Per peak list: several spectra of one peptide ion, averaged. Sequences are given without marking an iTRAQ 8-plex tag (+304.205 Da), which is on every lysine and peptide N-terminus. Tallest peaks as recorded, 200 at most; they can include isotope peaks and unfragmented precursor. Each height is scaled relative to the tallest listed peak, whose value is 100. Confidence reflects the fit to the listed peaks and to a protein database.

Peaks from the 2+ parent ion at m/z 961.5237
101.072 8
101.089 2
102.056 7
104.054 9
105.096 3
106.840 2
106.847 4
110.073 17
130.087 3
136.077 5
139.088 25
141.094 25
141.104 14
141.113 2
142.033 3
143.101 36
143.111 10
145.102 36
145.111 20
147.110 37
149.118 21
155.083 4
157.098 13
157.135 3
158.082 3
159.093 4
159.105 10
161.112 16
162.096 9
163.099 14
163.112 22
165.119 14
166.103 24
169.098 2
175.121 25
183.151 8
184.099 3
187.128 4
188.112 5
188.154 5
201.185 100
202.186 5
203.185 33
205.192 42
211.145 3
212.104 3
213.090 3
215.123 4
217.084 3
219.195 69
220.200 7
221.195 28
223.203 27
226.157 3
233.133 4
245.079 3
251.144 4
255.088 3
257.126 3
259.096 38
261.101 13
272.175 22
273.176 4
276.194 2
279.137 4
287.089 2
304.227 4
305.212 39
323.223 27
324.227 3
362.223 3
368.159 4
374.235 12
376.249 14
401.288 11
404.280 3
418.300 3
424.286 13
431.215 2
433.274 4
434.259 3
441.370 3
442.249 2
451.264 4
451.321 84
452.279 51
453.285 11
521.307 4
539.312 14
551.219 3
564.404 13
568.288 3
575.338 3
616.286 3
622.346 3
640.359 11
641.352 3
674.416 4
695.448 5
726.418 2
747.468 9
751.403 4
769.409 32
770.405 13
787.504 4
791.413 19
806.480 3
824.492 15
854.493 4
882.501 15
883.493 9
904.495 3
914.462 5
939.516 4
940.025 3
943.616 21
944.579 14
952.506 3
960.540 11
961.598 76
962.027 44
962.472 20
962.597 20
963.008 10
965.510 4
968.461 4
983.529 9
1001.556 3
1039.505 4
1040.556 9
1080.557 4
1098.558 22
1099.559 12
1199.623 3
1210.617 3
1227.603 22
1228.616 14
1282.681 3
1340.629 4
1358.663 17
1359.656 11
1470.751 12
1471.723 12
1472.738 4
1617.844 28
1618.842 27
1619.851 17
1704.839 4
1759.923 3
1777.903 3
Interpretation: FSTELTDEMIK
ID confidence: near certain
Formula: C71[13C]14H140N18[15N]2O27S
Matched intensity: 28%
Protein match: Succinyl-diaminopimelate desuccinylase (dapE, P0AED7)
Assigned peaks:
451.321: y1
452.279: b1
305.212: tag ion
769.409: b4
1098.558: b7
1227.603: b8
1358.663: b9
824.492: y4
882.501: b5
1228.616: b8 M+1
539.312: b2
424.286: a1
564.404: y2
770.405: b4 M+1
1099.559: b7 M+1
1471.723: b10
1470.751: y10
640.359: b3
453.285: b1 M+1
1359.656: b9 M+1
104.054: immonium M
1040.556: y6
883.493: b5 M+1
983.529: b6
102.056: immonium E
695.448: y3
1340.629: b9-H2O
751.403: b4-H2O
854.493: a5
939.516: y5
1472.738: b10 M+1
965.510: b6-H2O
521.307: b2-H2O
1080.557: b7-H2O
641.352: b3 M+1
1282.681: y8
806.480: y4-H2O
1199.623: a8
622.346: b3-H2O
952.506: precursor-H2O^2
431.215: internal STEL

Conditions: Origin (species): Escherichia coli. Peptide fragmentation: HCD.